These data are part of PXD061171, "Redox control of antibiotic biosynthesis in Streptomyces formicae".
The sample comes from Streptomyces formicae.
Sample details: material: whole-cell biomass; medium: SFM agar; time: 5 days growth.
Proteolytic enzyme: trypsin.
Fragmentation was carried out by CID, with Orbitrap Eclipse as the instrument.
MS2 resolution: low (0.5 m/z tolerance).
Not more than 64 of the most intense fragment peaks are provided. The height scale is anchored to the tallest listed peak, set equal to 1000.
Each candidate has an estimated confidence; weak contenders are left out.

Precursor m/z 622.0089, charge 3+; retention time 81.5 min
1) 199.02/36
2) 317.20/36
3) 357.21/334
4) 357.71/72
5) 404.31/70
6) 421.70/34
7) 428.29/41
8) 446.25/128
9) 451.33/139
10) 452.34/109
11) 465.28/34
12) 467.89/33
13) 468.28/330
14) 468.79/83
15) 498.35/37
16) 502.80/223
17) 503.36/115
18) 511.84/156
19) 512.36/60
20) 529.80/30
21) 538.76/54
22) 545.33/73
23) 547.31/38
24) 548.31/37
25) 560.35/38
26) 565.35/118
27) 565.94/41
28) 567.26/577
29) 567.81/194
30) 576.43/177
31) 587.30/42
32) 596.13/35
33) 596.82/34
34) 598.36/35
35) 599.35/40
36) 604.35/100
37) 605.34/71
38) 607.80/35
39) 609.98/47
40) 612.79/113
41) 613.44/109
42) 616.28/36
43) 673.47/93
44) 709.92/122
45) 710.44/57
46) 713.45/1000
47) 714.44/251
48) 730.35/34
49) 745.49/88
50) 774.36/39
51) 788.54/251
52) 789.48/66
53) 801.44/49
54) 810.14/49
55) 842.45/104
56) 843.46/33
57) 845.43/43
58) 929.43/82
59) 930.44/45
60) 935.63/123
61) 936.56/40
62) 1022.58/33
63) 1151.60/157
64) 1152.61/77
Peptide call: [TMTpro]-VVGLDFSEPAVEAAR
ID confidence: 99%
Elemental formula: C77[13C]7H135N19[15N]2O26; Precursor error: -0.7 ppm; Matched intensity: 74%; Bond coverage: 13 of 14; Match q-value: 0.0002
Assignments: 317.20 (y3+), 357.21 (y7++), 404.31 (b1+), 421.70 (y8++), 428.29 (y4-H2O+), 446.25 (y4+), 465.28 (y9++), 468.28 (b6++), 502.80 (b7-H2O++), 503.36 (b2+), 511.84 (b7++), 529.80 (y10-H2O++), 538.76 (y10++), 545.33 (y5+), 560.35 (b3+), 567.26 (b8-H2O++), 576.43 (b8++), 587.30 (y11-H2O++), 598.36 (y6-H2O+), 599.35 (y6-NH3+), 673.47 (b4+), 709.92 (b11++), 713.45 (y7+), 714.44 (y7+ iso1), 788.54 (b5+), 789.48 (b5+ iso1), 810.14 (b13++), 842.45 (y8+), 843.46 (y8+ iso1), 845.43 (b14++), 929.43 (y9+), 930.44 (y9+ iso1), 935.63 (b6+), 936.56 (b6+ iso1), 1022.58 (b7+), 1151.60 (b8+), 1152.61 (b8+ iso1)